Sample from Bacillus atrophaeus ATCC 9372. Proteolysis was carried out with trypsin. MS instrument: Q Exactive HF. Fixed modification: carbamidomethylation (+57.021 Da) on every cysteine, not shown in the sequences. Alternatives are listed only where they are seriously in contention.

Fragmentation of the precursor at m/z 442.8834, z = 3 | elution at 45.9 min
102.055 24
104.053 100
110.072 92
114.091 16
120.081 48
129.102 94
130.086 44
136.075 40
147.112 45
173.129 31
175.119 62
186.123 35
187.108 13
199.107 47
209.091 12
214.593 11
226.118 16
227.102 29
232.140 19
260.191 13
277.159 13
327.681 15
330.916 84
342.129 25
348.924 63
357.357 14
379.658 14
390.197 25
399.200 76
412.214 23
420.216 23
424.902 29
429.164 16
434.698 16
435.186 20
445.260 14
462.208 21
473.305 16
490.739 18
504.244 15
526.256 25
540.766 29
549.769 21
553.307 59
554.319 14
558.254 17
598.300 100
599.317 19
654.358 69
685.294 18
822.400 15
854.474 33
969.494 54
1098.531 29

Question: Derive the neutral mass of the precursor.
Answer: First m/z − 1.00728, then × 3: 1325.628 Da.

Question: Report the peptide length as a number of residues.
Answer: 11 residues.

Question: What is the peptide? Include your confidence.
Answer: MPEDSLTSYKR
Chance of being right: 0.99

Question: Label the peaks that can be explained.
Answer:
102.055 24 imm(E)
104.053 100 imm(M)
110.072 92 none
114.091 16 none
120.081 48 none
129.102 94 none
130.086 44 none
136.075 40 imm(Y)
147.112 45 none
173.129 31 none
175.119 62 y1
186.123 35 none
187.108 13 none
199.107 47 none
209.091 12 none
214.593 11 none
226.118 16 none
227.102 29 none
232.140 19 none
260.191 13 none
277.159 13 y4(2+)
327.681 15 y5(2+)
330.916 84 none
342.129 25 int(PED)
348.924 63 none
357.357 14 none
379.658 14 none
390.197 25 none
399.200 76 y10(3+)
412.214 23 none
420.216 23 none
424.902 29 none
429.164 16 none
434.698 16 none
435.186 20 none
445.260 14 none
462.208 21 none
473.305 16 none
490.739 18 none
504.244 15 none
526.256 25 none
540.766 29 y9-H2O(2+)
549.769 21 y9(2+)
553.307 59 y4
554.319 14 none
558.254 17 none
598.300 100 y10(2+)
599.317 19 none
654.358 69 y5
685.294 18 none
822.400 15 none
854.474 33 y7
969.494 54 y8
1098.531 29 y9